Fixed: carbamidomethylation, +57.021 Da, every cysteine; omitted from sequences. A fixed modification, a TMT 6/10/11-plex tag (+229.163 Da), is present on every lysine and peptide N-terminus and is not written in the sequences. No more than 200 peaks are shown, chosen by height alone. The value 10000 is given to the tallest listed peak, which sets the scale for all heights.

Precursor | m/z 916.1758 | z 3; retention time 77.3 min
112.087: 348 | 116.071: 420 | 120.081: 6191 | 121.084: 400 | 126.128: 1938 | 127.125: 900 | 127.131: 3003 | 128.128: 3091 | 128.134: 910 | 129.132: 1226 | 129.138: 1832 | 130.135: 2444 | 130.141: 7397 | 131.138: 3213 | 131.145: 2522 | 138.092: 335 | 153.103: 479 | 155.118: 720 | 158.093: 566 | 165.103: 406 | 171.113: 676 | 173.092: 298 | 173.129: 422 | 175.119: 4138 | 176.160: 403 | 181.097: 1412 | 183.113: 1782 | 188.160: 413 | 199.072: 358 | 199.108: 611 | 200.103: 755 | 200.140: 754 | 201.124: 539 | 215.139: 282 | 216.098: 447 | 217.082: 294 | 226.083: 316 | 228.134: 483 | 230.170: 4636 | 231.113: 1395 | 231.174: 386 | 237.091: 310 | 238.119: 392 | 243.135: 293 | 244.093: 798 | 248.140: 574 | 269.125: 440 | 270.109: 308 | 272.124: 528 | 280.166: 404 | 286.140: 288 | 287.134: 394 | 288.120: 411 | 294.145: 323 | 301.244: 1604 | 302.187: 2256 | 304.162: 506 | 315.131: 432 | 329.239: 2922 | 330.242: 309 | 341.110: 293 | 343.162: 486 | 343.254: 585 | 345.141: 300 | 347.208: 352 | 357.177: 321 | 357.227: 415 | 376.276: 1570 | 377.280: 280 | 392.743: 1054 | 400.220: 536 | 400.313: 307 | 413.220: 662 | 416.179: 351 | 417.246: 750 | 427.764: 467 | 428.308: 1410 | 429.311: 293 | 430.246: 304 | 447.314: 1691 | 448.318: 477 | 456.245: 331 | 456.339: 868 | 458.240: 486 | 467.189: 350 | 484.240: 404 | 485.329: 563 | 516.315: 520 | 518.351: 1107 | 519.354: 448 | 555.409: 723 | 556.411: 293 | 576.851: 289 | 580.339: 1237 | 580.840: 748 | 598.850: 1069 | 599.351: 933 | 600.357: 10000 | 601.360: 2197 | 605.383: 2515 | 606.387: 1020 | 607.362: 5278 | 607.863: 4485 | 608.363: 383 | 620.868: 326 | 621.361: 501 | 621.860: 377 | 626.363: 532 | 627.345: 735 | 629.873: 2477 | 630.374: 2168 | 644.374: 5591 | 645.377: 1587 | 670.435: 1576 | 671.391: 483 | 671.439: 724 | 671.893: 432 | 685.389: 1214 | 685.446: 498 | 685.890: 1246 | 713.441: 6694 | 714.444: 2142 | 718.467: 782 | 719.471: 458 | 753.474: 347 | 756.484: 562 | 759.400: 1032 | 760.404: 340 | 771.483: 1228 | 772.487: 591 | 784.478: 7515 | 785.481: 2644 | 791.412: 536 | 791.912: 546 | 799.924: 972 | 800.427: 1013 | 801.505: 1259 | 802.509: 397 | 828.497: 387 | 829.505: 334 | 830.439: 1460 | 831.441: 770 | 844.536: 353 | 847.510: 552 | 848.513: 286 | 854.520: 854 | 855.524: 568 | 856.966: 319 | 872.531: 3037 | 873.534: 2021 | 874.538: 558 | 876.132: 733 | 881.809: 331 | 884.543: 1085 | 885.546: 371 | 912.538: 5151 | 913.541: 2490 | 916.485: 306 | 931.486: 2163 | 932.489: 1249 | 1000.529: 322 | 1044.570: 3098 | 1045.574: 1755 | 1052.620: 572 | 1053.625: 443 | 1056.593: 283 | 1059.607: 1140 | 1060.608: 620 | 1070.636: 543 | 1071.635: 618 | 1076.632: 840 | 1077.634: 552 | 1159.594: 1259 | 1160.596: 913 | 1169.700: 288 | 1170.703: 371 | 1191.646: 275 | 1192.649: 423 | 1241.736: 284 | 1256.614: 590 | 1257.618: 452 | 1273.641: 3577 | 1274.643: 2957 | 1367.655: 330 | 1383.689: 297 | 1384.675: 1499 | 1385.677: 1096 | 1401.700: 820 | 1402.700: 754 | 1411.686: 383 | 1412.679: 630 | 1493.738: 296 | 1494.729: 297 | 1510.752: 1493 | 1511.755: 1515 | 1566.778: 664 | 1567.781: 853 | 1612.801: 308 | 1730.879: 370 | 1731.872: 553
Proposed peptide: LLVDTTPTVADTVTNEEISAAK, 90%
Molecular formula: C114[13C]8H206N26[15N]2O42
Calculated monoisotopic mass: 2745.5054 Da
Error: +0.1 ppm
Intensity explained: 28%
Bond coverage: 15 of 21
From protein: Methionine--tRNA ligase, cytoplasmic (MetRS, A1ZBE9)
Position in protein: 209-230
Observed mass: 2745.506 Da
Interpreted peaks: 376.276 y1, 447.314 y2, 518.351 y3, 605.383 y4, 718.467 y5, 847.510 y6, 1191.646 y9, 343.254 b1, 456.339 b2, 555.409 b3, 670.435 b4, 771.483 b5, 872.531 b6, 1070.636 b8, 1169.700 b9, 830.439 y14-NH3^2+, 753.474 b5-H2O, 854.520 b6-H2O, 1052.620 b8-H2O, 844.536 a6, 230.170 cleaved tag, 126.128 tag reporter, 127.125 tag reporter, 127.131 tag reporter, 128.128 tag reporter, 128.134 tag reporter, 129.132 tag reporter, 129.138 tag reporter, 130.135 tag reporter, 130.141 tag reporter, 131.138 tag reporter, 131.145 tag reporter, 231.174 cleaved tag 13C, 377.280 y1 13C, 448.318 y2 13C, 519.354 y3 13C, 556.411 b3 13C, 606.387 y4 13C, 671.439 b4 13C, 719.471 y5 13C, 772.487 b5 13C, 848.513 y6 13C, 855.524 b6-H2O 13C, 873.534 b6 13C, 874.538 b6 13C2, 1053.625 b8-H2O 13C, 1071.635 b8 13C, 1170.703 b9 13C

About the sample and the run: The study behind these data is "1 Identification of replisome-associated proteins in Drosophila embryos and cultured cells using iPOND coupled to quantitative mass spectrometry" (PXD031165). The sample under study is from Drosophila melanogaster. Sample details: extract: iPOND streptavidin pull-down of EdU-labelled nascent chromatin; multiplexed conditions: EdU pulse and thymidine chase replicates. Enzyme: trypsin. How were the ions fragmented? By HCD.